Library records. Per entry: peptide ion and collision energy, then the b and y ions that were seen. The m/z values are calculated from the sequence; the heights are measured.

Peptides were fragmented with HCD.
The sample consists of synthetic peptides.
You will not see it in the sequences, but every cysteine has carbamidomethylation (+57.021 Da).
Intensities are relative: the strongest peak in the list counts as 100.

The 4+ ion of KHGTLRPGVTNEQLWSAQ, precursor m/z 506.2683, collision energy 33
147.076 (100) <y1>
581.328 (41) <b11^2>
709.879 (36) <b13^2>
645.849 (35) <b12^2>
218.114 (25) <y2>
473.783 (23) <b9^2>
766.421 (21) <b14^2>
266.161 (12) <b2>
305.146 (12) <y3>
524.307 (12) <b10^2>
491.225 (11) <y4>
430.902 (7) <b12^3>
573.309 (5) <b15^3>
604.309 (5) <y5>
424.248 (4) <b8^2>
395.738 (3) <b7^2>
693.415 (3) <b6>
347.211 (2) <b6^2>
323.183 (1) <b3>
511.283 (1) <b14^3>
602.320 (1) <b16^3>
859.460 (1) <b15^2>

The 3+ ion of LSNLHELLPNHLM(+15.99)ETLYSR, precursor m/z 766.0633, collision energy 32
688.835 (100) <y11^2>
920.520 (72) <b8>
807.436 (61) <b7>
915.424 (61) <y7>
315.166 (57) <b3>
694.352 (55) <b6>
768.389 (49) <y6>
583.287 (46) <y9^2>
934.970 (40) <y15^2>
1028.508 (38) <y8>
1376.663 (37) <y11>
634.841 (35) <b11^2>
745.377 (34) <y12^2>
639.346 (32) <y5>
565.309 (30) <b5>
1131.616 (27) <b10>
866.440 (26) <y14^2>
538.298 (20) <y4>
801.919 (20) <y13^2>
175.119 (17) <y1>
425.214 (15) <y3>
428.250 (15) <b4>
201.123 (11) <b2>
262.151 (10) <y2>
691.383 (9) <b12^2>
764.901 (5) <b13^2>
566.311 (4) <b10^2>
829.422 (4) <b14^2>
1165.567 (4) <y9>
1279.610 (2) <y10>

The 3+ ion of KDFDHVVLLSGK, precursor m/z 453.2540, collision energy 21
616.403 (100) <y6>
615.330 (85) <y11^2>
371.680 (57) <b6^2>
517.334 (56) <y5>
643.283 (52) <b5>
322.145 (40) <b5^2>
421.214 (26) <b7^2>
404.250 (22) <y4>
715.471 (17) <y7>
477.756 (15) <b8^2>
557.816 (15) <y10^2>
291.166 (14) <y3>
426.769 (12) <y8^2>
358.239 (9) <y7^2>
506.225 (8) <b4>
742.352 (8) <b6>
534.298 (7) <b9^2>
606.325 (7) <b11^2>
147.113 (5) <y1>
204.134 (5) <y2>
577.814 (4) <b10^2>
308.705 (3) <y6^2>
484.282 (3) <y9^2>
244.129 (2) <b2>
841.420 (2) <b7>
954.504 (2) <b8>

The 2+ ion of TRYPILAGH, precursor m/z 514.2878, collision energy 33
156.077 (100) <y1>
872.499 (60) <b8>
213.098 (42) <y2>
744.440 (24) <b6>
815.477 (22) <b7>
284.135 (19) <y3>
631.356 (15) <b5>
397.219 (7) <y4>
421.219 (6) <b3>
258.156 (5) <b2>
607.356 (4) <y6>
770.420 (4) <y7>
510.303 (2) <y5>

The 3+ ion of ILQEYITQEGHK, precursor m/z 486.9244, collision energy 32
699.342 (100) <y6>
975.489 (35) <y8>
812.426 (32) <y7>
470.236 (25) <y4>
1104.532 (25) <y9>
341.193 (24) <y3>
227.175 (23) <b2>
598.294 (21) <y5>
284.172 (13) <y2>
488.248 (10) <y8^2>
147.113 (9) <y1>
484.277 (9) <b4>
647.340 (9) <b5>
350.175 (8) <y6^2>
355.234 (7) <b3>
406.717 (7) <y7^2>
616.799 (6) <y10^2>
552.770 (5) <y9^2>
673.341 (5) <y11^2>

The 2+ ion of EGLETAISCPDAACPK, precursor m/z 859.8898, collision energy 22
1005.413 (100) <y9>
1118.497 (43) <y10>
758.350 (40) <y7>
714.367 (34) <b7>
918.381 (33) <y8>
601.283 (26) <b6>
1189.534 (22) <y11>
244.166 (17) <y2>
1290.582 (17) <y12>
429.198 (13) <b4>
404.196 (12) <y3>
801.399 (10) <b8>
961.430 (10) <b9>
530.246 (7) <b5>
710.316 (6) <y13^2>
300.155 (5) <b3>
1475.614 (5) <b14>
475.233 (4) <y4>
546.270 (4) <y5>
1315.583 (4) <b13>
1419.624 (4) <y13>
187.071 (2) <b2>
645.794 (2) <y12^2>
1244.546 (2) <b12>
766.858 (1) <y14^2>

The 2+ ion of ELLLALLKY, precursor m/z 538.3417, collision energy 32
607.381 (100) <y5>
310.176 (95) <y2>
243.134 (78) <b2>
720.465 (55) <y6>
833.549 (48) <y7>
423.260 (31) <y3>
536.344 (30) <y4>
356.218 (24) <b3>
182.081 (21) <y1>
540.339 (13) <b5>
653.423 (10) <b6>

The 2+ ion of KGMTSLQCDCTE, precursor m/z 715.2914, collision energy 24
249.108 (100) <y2>
746.387 (97) <b7>
1181.475 (72) <b10>
1021.444 (67) <b9>
618.328 (58) <b6>
684.196 (44) <y5>
906.417 (39) <b8>
148.060 (37) <y1>
511.226 (30) <b9^2>
409.139 (29) <y3>
812.255 (29) <y6>
641.765 (27) <b11^2>
418.212 (23) <b4>
591.241 (20) <b10^2>
505.244 (16) <b5>
1282.522 (14) <b11>
317.164 (13) <b3>
524.166 (11) <y4>
925.339 (9) <y7>
1113.419 (6) <y9>
453.712 (4) <b8^2>
1012.371 (4) <y8>

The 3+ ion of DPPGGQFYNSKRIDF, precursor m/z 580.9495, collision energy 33
764.881 (100) <y13^2>
213.087 (51) <b2>
716.354 (30) <y12^2>
166.086 (14) <y1>
879.468 (14) <y7>
687.844 (10) <y11^2>
1042.532 (10) <y8>
310.140 (9) <b3>
550.298 (9) <y4>
521.769 (5) <y8^2>
595.304 (5) <y9^2>
678.393 (5) <y5>
281.113 (4) <y2>
383.216 (3) <y6^2>
440.238 (3) <y7^2>
674.326 (3) <b12^2>
659.333 (2) <y10^2>
367.161 (1) <b4>

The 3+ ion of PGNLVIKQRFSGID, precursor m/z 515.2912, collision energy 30
649.372 (100) <b12^2>
723.907 (72) <y13^2>
134.045 (69) <y1>
382.208 (47) <b4>
481.277 (39) <b5>
705.914 (38) <b13^2>
269.124 (28) <b3>
822.410 (25) <y7>
950.505 (20) <y8>
695.396 (17) <y12^2>
155.081 (13) <b2>
1063.589 (12) <y9>
475.756 (11) <y8^2>
594.361 (10) <b6>
581.833 (9) <y10^2>
638.375 (9) <y11^2>
247.129 (8) <y2>
532.298 (8) <y9^2>
620.862 (7) <b11^2>
694.352 (7) <y6>
503.811 (6) <b9^2>
577.346 (6) <b10^2>
1162.658 (2) <y10>
1297.738 (2) <b12>
425.761 (1) <b8^2>
722.456 (1) <b7>

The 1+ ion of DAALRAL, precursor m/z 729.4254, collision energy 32
614.398 (100) <y6>
258.108 (39) <b3>
527.294 (26) <b5>
187.071 (10) <b2>
371.193 (8) <b4>
598.331 (6) <b6>
359.240 (4) <y3>
543.361 (4) <y5>
472.324 (2) <y4>

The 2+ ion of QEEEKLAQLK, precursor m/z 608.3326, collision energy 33
147.113 (100) <y1>
260.197 (87) <y2>
459.293 (86) <y4>
572.377 (84) <y5>
958.557 (76) <y8>
700.472 (61) <y6>
258.108 (42) <b2>
829.514 (39) <y7>
388.255 (27) <y3>
544.303 (21) <y9^2>
479.782 (18) <y8^2>
1087.599 (16) <y9>
387.151 (15) <b3>
828.410 (15) <b7>
415.261 (13) <y7^2>
350.739 (10) <y6^2>
757.373 (9) <b6>
1069.552 (9) <b9>
516.194 (7) <b4>
956.468 (6) <b8>
478.738 (4) <b8^2>
644.289 (4) <b5>
414.709 (3) <b7^2>